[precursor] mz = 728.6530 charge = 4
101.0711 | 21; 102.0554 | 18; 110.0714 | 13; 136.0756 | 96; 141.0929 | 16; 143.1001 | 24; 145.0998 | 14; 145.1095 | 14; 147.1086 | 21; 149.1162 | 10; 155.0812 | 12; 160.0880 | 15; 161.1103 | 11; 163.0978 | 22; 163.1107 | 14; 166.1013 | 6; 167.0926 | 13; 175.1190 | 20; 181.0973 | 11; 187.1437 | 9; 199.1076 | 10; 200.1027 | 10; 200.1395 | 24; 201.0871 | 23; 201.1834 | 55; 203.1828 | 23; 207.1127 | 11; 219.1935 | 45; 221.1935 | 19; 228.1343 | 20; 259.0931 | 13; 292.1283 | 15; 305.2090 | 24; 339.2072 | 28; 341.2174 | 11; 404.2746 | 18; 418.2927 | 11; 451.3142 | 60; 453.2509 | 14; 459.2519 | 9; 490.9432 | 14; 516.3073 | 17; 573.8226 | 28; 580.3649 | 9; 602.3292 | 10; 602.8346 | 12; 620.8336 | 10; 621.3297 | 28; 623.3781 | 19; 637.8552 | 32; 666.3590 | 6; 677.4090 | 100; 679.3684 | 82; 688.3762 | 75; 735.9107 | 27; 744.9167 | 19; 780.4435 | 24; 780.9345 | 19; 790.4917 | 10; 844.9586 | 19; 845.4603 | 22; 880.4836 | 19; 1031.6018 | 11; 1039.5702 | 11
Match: (+304.21)-RVEASIAN(+0.98)GATIAEAYQAIPEK(+304.21) - near certain, 98%
PTMs: an iTRAQ 8-plex tag on the N-terminus, deamidation on N8 and an iTRAQ 8-plex tag on K22
Molecular formula: C114[13C]14H211N33[15N]2O41
Calculated monoisotopic mass: 2910.5912 Da
Error: -2.9 ppm
Explained intensity: 56%
Backbone bonds with an ion: 13 of 21
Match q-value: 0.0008
From protein: Photosystem II CP47 reaction center protein (psbB, B0JLU7)
Location: 287-308
Protein's organism: Microcystis aeruginosa
Stretches of unproven order: R1-A7, Y16-A18
Interpreted peaks:
451.3142	y1
580.3649	y2
677.4090	y3
339.2072	y3(2+)
790.4917	y4
1031.6018	b7
516.3073	b7(2+)
573.8226	b8(2+)
602.3292	b9(2+)
637.8552	b10(2+)
688.3762	b11(2+)
744.9167	b12(2+)
780.4435	b13(2+)
844.9586	b14(2+)
880.4836	b15(2+)
679.3684	b11-18(2+)
735.9107	b12-18(2+)
200.1027	internal-QA
201.0871	internal-EA
292.1283	internal-YQ
101.0711	Q immonium
102.0554	E immonium
136.0756	Y immonium
305.2090	intact tag
602.8346	b9(2+)+i
845.4603	b14(2+)+i

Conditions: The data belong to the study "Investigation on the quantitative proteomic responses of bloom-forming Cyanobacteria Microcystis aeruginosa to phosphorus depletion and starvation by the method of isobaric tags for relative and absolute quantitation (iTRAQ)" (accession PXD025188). Taxon: Microcystis aeruginosa. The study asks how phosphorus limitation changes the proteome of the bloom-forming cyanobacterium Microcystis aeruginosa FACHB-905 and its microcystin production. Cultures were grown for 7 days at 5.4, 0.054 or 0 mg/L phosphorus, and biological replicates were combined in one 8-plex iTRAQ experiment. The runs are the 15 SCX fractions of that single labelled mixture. Sample details: strain: FACHB-905; material: cells; medium: BG-11 with varied phosphorus; time: 7 days; mixed conditions: phosphorus 5.4 mg/L (2 replicates), 0.054 mg/L (3 replicates), 0 mg/L (3 replicates); fraction: SCX fraction 10. Proteins were proteolysed with trypsin. Run on Q Exactive HF, fragmented with HCD.